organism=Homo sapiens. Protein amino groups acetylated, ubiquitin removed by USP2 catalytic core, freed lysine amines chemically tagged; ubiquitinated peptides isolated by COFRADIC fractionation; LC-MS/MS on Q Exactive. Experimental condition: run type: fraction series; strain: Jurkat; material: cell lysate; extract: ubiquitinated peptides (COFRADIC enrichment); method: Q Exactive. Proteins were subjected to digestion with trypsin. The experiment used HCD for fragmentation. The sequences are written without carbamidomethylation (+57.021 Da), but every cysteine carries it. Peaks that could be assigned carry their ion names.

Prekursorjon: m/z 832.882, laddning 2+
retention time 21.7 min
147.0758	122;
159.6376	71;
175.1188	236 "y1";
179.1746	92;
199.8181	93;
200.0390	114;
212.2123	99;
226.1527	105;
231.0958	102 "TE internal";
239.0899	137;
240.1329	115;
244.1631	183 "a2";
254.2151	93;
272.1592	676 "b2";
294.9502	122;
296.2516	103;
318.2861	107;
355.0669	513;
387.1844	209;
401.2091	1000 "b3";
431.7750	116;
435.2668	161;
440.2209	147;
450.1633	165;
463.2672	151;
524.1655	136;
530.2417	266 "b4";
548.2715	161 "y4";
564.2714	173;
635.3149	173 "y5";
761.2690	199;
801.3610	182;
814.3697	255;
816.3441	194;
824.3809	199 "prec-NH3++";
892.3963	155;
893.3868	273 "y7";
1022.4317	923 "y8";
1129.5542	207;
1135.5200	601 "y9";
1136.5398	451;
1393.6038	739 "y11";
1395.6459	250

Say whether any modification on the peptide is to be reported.
Yes. The peptide carries the following: acetylation on the N-terminus.

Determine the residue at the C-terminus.
Arginine, R.

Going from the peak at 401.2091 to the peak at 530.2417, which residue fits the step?
The distance between the peaks is 129.0326, which fits the residue mass of glutamate (E), 129.0426.

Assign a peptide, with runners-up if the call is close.
[Acetyl]-KTEELEEESFPER (confidence 0.85)

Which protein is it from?
Thyroid hormone receptor-associated protein 3 (THRAP3, Q9Y2W1), residues 486 to 498.

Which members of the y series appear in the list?
y1, y4, y5, y7, y8, y9 and y11.

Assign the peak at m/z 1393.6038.
m/z: 1393.6038 | Ion: y11 | Description: the last 11 residues (EELEEESFPER), charge 1+

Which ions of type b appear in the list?
b2, b3 and b4.